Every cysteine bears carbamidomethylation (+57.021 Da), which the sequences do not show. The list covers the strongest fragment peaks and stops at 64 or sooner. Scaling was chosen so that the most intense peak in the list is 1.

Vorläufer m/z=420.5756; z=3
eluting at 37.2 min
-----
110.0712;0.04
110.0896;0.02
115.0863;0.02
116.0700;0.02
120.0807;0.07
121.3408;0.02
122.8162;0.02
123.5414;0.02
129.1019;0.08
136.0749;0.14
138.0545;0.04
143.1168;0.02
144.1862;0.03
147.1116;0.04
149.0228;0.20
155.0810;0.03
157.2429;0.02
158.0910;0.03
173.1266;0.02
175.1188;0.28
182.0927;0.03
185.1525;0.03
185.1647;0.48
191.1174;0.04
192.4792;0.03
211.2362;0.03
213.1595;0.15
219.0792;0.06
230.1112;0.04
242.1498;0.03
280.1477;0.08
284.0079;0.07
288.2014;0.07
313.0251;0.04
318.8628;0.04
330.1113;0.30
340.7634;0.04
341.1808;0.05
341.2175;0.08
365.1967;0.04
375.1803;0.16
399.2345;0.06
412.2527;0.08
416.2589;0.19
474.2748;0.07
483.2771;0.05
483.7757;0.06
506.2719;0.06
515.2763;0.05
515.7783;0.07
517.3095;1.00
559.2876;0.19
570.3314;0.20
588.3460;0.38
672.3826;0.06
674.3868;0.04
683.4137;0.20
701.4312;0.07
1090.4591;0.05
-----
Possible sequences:
#1 VLQAM(+15.99)LATQLR (99%)
Modifications: oxidation on M5
Molecular formula: C54H98N16O16S
Explained intensity: 64%
From protein: Glypican-1 (GPC1, P35052)
Position in protein: 95-105
Taxon: Homo sapiens
Ions assigned: 175.1188: y1, 288.2014: y2, 416.2589: y3, 517.3095: y4, 588.3460: y5, 701.4312: y6, 213.1595: b2, 341.2175: b3, 412.2527: b4, 559.2876: b5, 672.3826: b6, 158.0910: y1-NH3, 399.2345: y3-NH3, 570.3314: y5-H2O, 683.4137: y6-H2O, 515.2763: y9-H2O^2, 515.7783: y9-NH3^2, 185.1647: a2, 219.0792: int. AM(+15.99), 230.1112: int. TQ, 242.1498: int. LQ

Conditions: This sample is of Homo sapiens origin. The enzyme used for digestion was trypsin. Fragmentation | HCD.